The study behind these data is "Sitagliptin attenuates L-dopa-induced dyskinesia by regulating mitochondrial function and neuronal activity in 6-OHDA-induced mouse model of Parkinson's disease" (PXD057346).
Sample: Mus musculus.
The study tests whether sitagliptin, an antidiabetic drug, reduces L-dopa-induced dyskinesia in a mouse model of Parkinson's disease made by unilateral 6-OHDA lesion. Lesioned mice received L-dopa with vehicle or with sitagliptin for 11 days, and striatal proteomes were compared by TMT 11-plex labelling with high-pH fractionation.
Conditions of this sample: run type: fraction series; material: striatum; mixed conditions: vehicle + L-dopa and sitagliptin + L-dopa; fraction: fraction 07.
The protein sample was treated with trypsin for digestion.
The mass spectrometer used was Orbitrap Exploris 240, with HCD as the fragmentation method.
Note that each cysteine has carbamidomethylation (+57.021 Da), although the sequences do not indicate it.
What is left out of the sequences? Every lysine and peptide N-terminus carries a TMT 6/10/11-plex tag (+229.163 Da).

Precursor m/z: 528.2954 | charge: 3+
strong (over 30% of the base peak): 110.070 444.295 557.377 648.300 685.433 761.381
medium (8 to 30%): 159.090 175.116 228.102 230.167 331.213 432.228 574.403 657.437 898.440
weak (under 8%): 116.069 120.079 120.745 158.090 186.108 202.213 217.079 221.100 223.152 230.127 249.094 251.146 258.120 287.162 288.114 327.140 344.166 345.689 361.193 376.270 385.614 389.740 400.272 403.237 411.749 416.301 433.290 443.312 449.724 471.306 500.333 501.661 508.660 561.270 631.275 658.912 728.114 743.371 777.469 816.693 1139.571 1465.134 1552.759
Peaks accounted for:
y1: 175.116
y2: 361.193
y3: 432.228
y4: 561.270
y5: 648.300
y6: 761.381
y7: 898.440
y7++: 449.724
y9: 1139.571
b1: 331.213
b2: 444.295
b3: 557.377
b4: 685.433
b5++: 411.749
y1-NH3: 158.090
y2-NH3: 344.166
y5-NH3: 631.275
y6-H2O: 743.371
b5-NH3++: 403.237
a2: 416.301
a4: 657.437
int(SE): 217.079
int(HL-CO): 223.152
int(AW-CO): 230.127
int(HL): 251.146
int(AW): 258.120
int(SEA): 288.114
immonium H: 110.070
immonium W: 159.090
whole tag: 230.167
Interpretation: TILQHLSEAWR
Confidence: very high
PTMs: only the fixed ones; Formula: C69[13C]4H116N19[15N]O19; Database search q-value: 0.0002; From protein: Pre-mRNA-processing-splicing factor 8 (Prpf8, Q99PV0); Precursor neutral mass: 1581.864 Da; Order not shown by the fragments: none